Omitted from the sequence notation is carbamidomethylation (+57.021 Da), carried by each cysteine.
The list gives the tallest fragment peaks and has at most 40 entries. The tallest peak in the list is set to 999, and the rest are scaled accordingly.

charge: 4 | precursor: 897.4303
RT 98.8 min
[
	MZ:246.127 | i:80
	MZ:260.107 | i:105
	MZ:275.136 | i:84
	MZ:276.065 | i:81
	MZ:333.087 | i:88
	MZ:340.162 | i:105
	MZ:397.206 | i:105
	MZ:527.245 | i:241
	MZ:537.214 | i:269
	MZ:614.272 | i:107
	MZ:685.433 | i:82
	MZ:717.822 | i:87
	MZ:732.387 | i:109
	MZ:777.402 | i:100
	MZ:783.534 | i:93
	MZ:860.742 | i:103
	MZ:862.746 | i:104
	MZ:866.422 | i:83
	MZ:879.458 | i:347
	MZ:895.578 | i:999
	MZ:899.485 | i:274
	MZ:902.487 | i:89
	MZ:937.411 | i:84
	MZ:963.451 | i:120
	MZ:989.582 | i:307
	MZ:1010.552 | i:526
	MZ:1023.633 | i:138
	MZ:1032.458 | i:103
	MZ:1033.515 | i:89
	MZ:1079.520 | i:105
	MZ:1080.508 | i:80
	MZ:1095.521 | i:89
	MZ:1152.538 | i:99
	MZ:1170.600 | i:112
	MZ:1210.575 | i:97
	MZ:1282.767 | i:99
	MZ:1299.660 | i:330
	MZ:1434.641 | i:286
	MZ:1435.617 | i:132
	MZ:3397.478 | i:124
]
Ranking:
1) VGEKPLADSILCDGLTDAFHNYHMGITAENVAK: 0.60
Neutral mass: 3585.692 Da
Peak identities:
CDG internal: 333.087
b4-NH3+: 397.206
y7+: 732.387
y15++: 866.422
b9-H2O+: 879.458
y9+: 902.487
b10+: 1010.552
y10+: 1033.515
y21++: 1152.538
y11+: 1170.600

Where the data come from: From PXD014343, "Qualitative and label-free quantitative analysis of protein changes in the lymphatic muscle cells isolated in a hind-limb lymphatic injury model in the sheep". Organism: Ovis aries. The sample: material: primary lymphatic muscle cells (cultured); medium: DMEM high glucose with 10% fetal bovine serum; pooling: cells pooled from three sheep by leg of origin. The protease here was trypsin. The instrument used was Q Exactive.